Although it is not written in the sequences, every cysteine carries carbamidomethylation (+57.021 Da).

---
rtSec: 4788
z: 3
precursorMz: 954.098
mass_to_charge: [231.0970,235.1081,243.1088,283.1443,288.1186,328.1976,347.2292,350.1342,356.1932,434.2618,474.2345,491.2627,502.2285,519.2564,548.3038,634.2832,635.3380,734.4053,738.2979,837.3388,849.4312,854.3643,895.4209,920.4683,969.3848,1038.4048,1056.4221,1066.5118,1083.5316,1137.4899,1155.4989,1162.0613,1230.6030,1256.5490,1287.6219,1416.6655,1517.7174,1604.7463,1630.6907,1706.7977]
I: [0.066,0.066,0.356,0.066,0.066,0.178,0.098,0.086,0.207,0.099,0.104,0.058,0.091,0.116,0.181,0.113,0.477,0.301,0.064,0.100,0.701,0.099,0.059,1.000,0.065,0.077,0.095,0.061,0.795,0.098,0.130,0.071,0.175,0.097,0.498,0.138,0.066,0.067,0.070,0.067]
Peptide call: AGNLYDGYDSVTSTEGFYADVSNSSLK - very high, 99%
Mods: none
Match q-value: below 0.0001
Protein: Uncharacterized protein (Esi_0144_0067, D7FKJ3)
Position in protein: 235-261
Species: Ectocarpus siliculosus
Precursor neutral mass: 2859.272 Da
Residues whose order the peaks leave open: A1-N3, G7-Y8, D9-S10, S25-K27
Peak annotations: 920.47 = y9; 1083.53 = y10; 849.43 = y8; 1287.62 = y12; 635.34 = y6; 243.11 = b3; 734.41 = y7; 356.19 = b4; 548.30 = y5; 328.20 = a4; 1230.60 = y11; 1416.67 = y13; 1155.50 = b11; 519.26 = b5; 634.28 = b6; 837.34 = b8-NH3; 434.26 = y4; 854.36 = b8; 347.23 = y3; 1137.49 = b11-H2O; 1256.55 = b12; 1056.42 = b10; 502.23 = b5-NH3; 350.13 = internal YAD; 1630.69 = b16; 1604.75 = y15; 288.12 = internal TEG; 231.10 = internal TE; 235.11 = internal YA; 1517.72 = y14; 1066.51 = y10-NH3; 491.26 = a5

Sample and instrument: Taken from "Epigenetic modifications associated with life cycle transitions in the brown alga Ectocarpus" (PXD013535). Sampled organism(s): Ectocarpus siliculosus. Sample details: strain: Ec32; material: histones from isolated nuclei; extract: acid-extracted histones, SDS-PAGE gel band, protease digest. Enzymatic digestion was performed using trypsin. Acquisition: HCD on Q Exactive HF-X.